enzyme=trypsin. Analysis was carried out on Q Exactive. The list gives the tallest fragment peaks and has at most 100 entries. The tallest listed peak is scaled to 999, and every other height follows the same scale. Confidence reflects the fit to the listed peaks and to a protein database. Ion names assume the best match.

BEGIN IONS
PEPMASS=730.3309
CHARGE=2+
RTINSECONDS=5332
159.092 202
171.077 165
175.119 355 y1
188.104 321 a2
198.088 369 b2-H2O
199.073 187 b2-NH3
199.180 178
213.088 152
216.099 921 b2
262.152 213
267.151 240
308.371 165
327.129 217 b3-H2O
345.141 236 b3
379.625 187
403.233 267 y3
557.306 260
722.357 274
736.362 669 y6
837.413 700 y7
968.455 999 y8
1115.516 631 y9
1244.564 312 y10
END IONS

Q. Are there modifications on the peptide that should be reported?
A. None.

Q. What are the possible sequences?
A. NTEFMTFADVER (confidence 0.99)

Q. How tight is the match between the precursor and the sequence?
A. Calculated m/z 730.3297 implies an error of +1.6 ppm.

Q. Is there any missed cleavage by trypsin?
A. Missed sites: 0.